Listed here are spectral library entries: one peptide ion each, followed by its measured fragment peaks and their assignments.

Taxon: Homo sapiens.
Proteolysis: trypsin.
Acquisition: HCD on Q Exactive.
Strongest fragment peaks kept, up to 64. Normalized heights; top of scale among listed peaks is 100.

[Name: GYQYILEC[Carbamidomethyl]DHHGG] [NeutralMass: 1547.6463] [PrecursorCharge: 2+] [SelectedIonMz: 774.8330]
m/e|Int.|label
127.050|8|
129.102|16|
133.043|9|imm. C(cam)
136.076|54|imm. Y
147.113|7|
156.077|7|
158.092|8|
159.092|8|
173.055|8|
173.128|17|
175.119|39|
185.092|10|
193.097|73|a2
201.123|15|
221.092|49|b2
235.106|9|
238.119|16|
243.109|16|
247.107|7|
249.160|9|internal YI-CO
264.134|19|internal YQ-CO
270.120|37|y3
274.187|18|
275.125|12|internal HH
277.154|7|internal YI
292.129|27|internal YQ
321.154|9|a3
338.180|12|
349.150|100|b3
361.198|7|
372.141|8|
388.186|11|
405.213|8|internal QYI
407.179|35|y4
467.193|7|
484.217|10|a4
512.213|34|b4
522.203|16|y5
538.298|8|
556.307|7|
580.275|11|
597.303|8|a5
602.341|12|
625.300|10|b5
635.352|7|
639.344|7|
655.249|7|
655.782|7|y11-H2O++
656.278|13|y11-NH3++
664.228|8|y6-H2O
682.234|28|y6
768.335|9|
792.313|11|
793.268|16|y7-H2O
811.274|41|y7
905.398|8|
906.352|21|y8-H2O
924.362|76|y8
975.503|7|
1019.435|10|y9-H2O
1037.446|46|y9
1182.510|8|
1200.510|37|y10
1311.555|7|
Posterior probability: 0.99

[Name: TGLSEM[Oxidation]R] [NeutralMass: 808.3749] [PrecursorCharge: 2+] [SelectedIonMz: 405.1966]
m/e|Int.|label
129.102|11|
130.086|7|
131.081|25|a2
136.076|14|
141.066|3|b2-H2O
143.118|16|internal GL-CO
147.113|5|
156.077|3|
157.134|4|
158.092|8|y1-NH3
159.076|43|b2
166.061|3|
171.113|5|internal GL
173.129|5|internal LS-CO
175.119|61|y1
201.124|5|internal LS
210.025|5|
212.022|4|
229.081|8|
231.098|4|
235.119|6|
254.152|3|b3-H2O
255.144|6|
258.156|19|y2-CH4SO
272.171|8|
290.145|10|
322.154|13|y2
326.160|4|y5++
344.657|4|
357.670|3|
358.123|5|
361.182|6|
364.191|5|
366.166|4|
375.236|3|
387.197|17|y3-CH4SO
387.675|4|
388.186|5|
396.190|4|precursor-H2O++
396.679|100|precursor-NH3++
435.237|7|
447.210|5|
451.195|16|y3
456.229|7|
474.230|83|y4-CH4SO
520.225|4|
521.187|12|
527.271|3|
538.229|87|y4
540.227|5|
543.264|10|
564.280|6|
575.254|5|
577.268|6|
587.315|37|y5-CH4SO
591.272|4|
621.302|4|
644.336|41|y6-CH4SO
651.312|24|y5
652.305|6|
694.305|4|
704.294|3|
708.333|29|y6
714.327|5|
Posterior probability: 0.99

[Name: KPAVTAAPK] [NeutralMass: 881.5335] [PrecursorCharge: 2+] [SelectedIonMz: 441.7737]
m/e|Int.|label
129.102|65|y1-H2O
130.086|6|y1-NH3
136.075|3|
138.127|5|
141.102|12|internal PA-CO
147.113|15|y1
155.118|12|
165.139|6|
169.097|24|internal PA
173.092|3|internal TA
175.119|6|
181.133|3|
183.149|9|
186.124|2|
208.144|3|b2-H2O
209.128|7|b2-NH3
226.155|34|b2
227.139|2|y2-NH3
240.170|3|
244.165|85|y2
254.150|3|internal AVT-H2O
262.153|3|
268.165|16|internal PAV
272.134|3|
272.161|3|internal AVT
279.181|6|b3-H2O
297.191|6|b3
315.202|15|y3
323.172|3|
325.187|4|
341.183|2|internal TAAP
343.197|7|internal AVTA
351.202|6|
369.213|7|y4-NH3
370.179|12|
377.726|51|y8++
386.239|8|y4
394.206|3|
396.218|6|
396.262|2|b4
412.214|6|
414.234|5|
422.239|6|
423.213|7|
424.214|10|
432.770|13|precursor-H2O++
433.262|23|precursor-NH3++
483.293|8|
487.287|16|y5
493.276|11|
511.287|29|internal PAVTAA
540.307|2|
551.319|3|b6-NH3
568.345|8|b6
586.356|20|y6
595.310|2|
610.339|3|
611.393|4|
621.372|7|b7-H2O
622.357|7|b7-NH3
639.382|33|b7
657.392|37|y7
736.433|3|b8
754.445|100|y8
Posterior probability: 0.99

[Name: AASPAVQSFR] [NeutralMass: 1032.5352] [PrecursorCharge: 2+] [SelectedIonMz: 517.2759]
m/e|Int.|label
129.102|60|
130.086|17|
133.086|21|
136.076|43|
141.102|30|
143.081|64|b2
143.118|25|
147.113|26|
156.076|12|
157.097|28|
159.076|11|
167.081|14|
169.097|51|
173.092|29|
173.128|16|
175.119|66|y1
183.149|12|
185.092|42|
187.144|16|
195.076|31|
197.128|16|
201.087|57|
215.139|12|
223.155|46|
230.113|17|b3
237.135|26|
238.118|31|internal ASP-H2O
239.095|18|
240.145|13|
246.124|17|
247.104|21|
251.150|59|
256.129|22|internal ASP
264.133|18|
268.165|16|internal PAV
274.119|15|
290.163|48|
308.171|16|
311.651|11|
350.219|16|
354.176|12|
360.171|37|
388.187|11|
402.722|100|y7++
405.223|31|
409.220|28|y3
446.244|17|
454.240|34|
475.267|20|
490.317|12|
500.284|16|
509.286|31|
509.777|18|
537.278|65|y4
622.294|36|
623.287|19|
631.369|16|
636.346|85|y5
707.383|78|y6
719.345|46|
737.364|22|
744.453|14|
804.436|93|y7
891.467|30|y8
Posterior probability: 0.99

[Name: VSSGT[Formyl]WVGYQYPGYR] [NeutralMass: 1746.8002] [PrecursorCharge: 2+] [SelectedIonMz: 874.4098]
m/e|Int.|label
130.065|5|
136.076|6|imm. Y
159.092|16|imm. W
159.112|5|a2
169.097|3|b2-H2O
175.119|10|y1
187.107|6|b2
214.082|2|
223.107|3|
228.098|3|
256.129|3|b3-H2O
258.160|4|internal WV-CO
270.122|3|
274.100|2|
286.155|3|internal WV
297.118|2|
298.118|7|
315.129|9|
327.141|4|
336.102|2|
361.133|2|internal SSGT[Formyl]
395.204|3|y3
396.188|2|
397.188|3|
414.192|7|
415.186|3|
427.161|5|
454.264|2|
468.243|2|
475.230|10|y4-NH3
483.197|4|
492.256|37|y4
501.209|6|
513.248|3|
519.221|2|
547.211|2|
555.256|3|
582.268|5|
600.276|10|
610.257|2|
618.287|5|a6
628.272|3|b6-H2O
638.296|2|y5-NH3
646.284|4|b6
655.320|16|y5
699.349|4|
700.342|2|
766.356|3|y6-NH3
783.377|15|y6
804.438|2|
864.942|3|
946.442|14|y7
986.442|2|y8-NH3
1003.462|100|y8
1102.530|33|y9
1288.610|14|y10
1292.631|2|
1293.637|3|
1399.636|4|y11-H2O
1408.657|3|
1417.648|3|y11
1474.678|6|y12
1561.705|7|y13
1648.738|3|y14
Posterior probability: 0.90